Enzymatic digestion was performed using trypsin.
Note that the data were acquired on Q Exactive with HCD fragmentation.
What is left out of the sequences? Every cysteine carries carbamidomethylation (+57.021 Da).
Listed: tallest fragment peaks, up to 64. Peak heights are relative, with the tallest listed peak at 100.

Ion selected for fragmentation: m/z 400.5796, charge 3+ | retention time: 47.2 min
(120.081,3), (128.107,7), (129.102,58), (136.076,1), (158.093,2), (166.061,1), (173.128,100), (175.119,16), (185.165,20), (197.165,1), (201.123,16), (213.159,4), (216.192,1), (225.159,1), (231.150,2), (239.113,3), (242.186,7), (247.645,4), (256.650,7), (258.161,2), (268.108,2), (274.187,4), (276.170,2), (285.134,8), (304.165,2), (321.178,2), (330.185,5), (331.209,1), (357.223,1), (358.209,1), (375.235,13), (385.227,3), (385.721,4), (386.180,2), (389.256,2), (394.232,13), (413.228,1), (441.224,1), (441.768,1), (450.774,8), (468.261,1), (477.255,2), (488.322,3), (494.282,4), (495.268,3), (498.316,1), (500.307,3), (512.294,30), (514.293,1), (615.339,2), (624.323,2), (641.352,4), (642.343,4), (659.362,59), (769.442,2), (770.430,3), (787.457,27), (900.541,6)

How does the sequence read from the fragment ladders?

The precursor m/z of 400.5796 at charge 3+ translates to a neutral mass of 1198.717 Da.

y fragments, read from the C-terminus, starting with one water and one proton (19.018):
y1 175.119: +156.101 = R
y2 274.187: +99.068 = V
y3 375.235: +101.048 = T
y4 512.294: +137.059 = H
y5 659.362: +147.068 = F
y6 787.457: +128.095 = K
y7 900.541: +113.084 = L/I
Going from the last y ion to the whole peptide (MH+): 299.18 = a gap that may be L/I + W (this step gives no order)

The steps fix {299.18}LKFHTVR, where a mass stands for residues that they leave open. Mass does not tell L from I, so L stands for either.

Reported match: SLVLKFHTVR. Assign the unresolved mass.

299.18: SLV, 299.185 by calculation
Whole peptide: calculated 1198.719 Da, measured 1198.717.

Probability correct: 99%
Fragment assignments:
- 120.08: immonium F
- 158.09: y1-NH3
- 173.13: a2
- 175.12: y1
- 185.17: int LV-CO
- 201.12: b2
- 213.16: int LV
- 239.11: int HT
- 242.19: int LK
- 247.65: y4-H2O++
- 256.65: y4++
- 274.19: y2
- 276.17: int KF
- 285.13: int FH
- 321.18: y5-H2O++
- 330.19: y5++
- 357.22: y3-H2O
- 358.21: y3-NH3
- 375.24: y3
- 385.23: y6-H2O++
- 385.72: y6-NH3++
- 386.18: int FHT
- 389.26: int LKF
- 394.23: y6++
- 413.23: int KFH
- 441.77: y7-H2O++
- 450.77: y7++
- 488.32: int VLKF
- 494.28: y4-H2O
- 495.27: y4-NH3
- 500.31: y8++
- 512.29: y4
- 641.35: y5-H2O
- 659.36: y5
- 769.44: y6-H2O
- 770.43: y6-NH3
- 787.46: y6
- 900.54: y7